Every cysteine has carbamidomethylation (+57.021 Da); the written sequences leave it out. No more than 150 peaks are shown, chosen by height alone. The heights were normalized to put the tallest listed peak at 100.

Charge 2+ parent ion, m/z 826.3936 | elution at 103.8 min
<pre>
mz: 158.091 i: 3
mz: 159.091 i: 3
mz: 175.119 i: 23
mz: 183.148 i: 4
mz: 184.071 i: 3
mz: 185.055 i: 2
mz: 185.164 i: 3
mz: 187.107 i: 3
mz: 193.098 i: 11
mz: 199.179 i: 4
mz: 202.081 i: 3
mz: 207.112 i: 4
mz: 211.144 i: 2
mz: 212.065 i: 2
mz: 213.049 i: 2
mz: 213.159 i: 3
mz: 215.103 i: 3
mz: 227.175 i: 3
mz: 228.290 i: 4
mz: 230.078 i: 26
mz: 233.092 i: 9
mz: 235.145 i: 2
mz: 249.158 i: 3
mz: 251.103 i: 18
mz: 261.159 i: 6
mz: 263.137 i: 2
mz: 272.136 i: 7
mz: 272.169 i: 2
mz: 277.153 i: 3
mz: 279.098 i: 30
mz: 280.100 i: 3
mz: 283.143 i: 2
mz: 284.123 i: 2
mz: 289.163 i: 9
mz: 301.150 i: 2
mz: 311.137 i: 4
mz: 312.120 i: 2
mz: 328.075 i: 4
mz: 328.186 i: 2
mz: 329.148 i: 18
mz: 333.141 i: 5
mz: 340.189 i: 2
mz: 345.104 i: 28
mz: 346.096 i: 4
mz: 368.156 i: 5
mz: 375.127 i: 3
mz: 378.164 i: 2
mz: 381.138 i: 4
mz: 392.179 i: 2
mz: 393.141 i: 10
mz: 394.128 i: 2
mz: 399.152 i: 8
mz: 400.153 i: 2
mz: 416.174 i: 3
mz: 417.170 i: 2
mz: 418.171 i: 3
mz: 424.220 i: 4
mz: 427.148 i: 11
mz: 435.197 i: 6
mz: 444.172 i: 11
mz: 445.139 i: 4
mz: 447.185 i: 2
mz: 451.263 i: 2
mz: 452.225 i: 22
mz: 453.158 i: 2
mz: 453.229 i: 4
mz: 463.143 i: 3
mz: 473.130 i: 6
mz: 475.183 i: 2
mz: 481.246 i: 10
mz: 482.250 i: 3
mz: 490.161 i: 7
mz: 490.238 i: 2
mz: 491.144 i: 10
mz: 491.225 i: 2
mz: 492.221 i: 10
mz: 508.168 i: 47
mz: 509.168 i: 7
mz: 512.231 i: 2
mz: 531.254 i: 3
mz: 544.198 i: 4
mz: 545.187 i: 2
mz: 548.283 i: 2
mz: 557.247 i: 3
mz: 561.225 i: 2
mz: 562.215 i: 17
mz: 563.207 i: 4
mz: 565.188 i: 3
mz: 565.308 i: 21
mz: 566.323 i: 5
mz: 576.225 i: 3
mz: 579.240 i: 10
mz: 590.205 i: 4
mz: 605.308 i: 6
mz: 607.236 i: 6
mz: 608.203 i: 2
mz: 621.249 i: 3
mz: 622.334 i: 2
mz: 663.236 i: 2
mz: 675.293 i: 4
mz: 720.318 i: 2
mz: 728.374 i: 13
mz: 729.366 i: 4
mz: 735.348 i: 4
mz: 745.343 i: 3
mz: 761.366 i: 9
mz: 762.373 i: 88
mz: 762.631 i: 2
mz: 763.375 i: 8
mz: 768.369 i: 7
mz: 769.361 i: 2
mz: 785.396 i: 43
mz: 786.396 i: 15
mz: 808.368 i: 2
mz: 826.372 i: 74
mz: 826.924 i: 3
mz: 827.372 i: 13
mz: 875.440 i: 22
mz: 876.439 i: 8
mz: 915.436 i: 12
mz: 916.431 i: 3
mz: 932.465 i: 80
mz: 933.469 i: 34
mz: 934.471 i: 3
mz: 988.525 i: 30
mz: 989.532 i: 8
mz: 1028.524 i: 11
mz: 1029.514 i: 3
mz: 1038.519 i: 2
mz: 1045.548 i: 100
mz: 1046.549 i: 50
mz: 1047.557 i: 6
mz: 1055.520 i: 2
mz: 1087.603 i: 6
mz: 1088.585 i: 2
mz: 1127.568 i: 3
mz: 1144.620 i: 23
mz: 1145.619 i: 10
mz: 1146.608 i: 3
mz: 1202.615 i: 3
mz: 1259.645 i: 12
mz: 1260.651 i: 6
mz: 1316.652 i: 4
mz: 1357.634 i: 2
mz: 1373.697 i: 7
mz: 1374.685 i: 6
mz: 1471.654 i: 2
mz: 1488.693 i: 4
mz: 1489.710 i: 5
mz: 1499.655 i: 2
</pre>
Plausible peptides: no peptide assigned
Observed mass: 1650.773 Da

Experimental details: Sample species: Bombyx mori. Experimental condition: material: whole animal; time: egg, freshly laid (white); stage: egg. The digest was prepared with trypsin. These are HCD spectra acquired on Orbitrap Exploris 480.